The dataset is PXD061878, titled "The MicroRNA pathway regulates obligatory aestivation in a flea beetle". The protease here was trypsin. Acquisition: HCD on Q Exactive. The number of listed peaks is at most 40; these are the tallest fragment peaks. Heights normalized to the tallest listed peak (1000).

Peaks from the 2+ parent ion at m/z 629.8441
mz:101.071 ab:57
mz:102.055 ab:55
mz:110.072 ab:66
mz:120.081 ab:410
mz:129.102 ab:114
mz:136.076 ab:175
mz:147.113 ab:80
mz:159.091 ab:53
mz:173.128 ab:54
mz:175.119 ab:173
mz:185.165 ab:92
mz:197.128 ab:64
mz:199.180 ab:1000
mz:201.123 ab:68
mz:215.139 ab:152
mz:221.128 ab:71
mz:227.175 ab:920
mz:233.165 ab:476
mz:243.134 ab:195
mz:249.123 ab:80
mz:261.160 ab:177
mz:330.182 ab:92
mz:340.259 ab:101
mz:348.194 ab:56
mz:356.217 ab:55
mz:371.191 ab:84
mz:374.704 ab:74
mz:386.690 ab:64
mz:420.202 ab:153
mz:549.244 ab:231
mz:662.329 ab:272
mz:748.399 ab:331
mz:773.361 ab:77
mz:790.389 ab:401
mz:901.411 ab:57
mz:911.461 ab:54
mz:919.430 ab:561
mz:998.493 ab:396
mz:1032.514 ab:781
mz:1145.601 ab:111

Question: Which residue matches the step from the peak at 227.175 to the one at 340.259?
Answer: Observed 113.084, residue mass 113.084, matched to leucine or isoleucine (L/I).

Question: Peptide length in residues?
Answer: 10 residues.

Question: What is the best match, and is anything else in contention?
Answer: ILLEQLENMR 0.99

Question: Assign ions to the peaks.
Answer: y1 at 175.119, y3 at 420.202, y4 at 549.244, y5 at 662.329, y6 at 790.389, y7 at 919.430, y8 at 1032.514, y9 at 1145.601, b2 at 227.175, b3 at 340.259, y6-NH3 at 773.361, y6-H2O++ at 386.690, y7-H2O at 901.411, a2 at 199.180, internal LE-CO at 215.139, internal LE at 243.134, internal LLE at 356.217, internal LEQ at 371.191, immonium Q at 101.071, immonium E at 102.055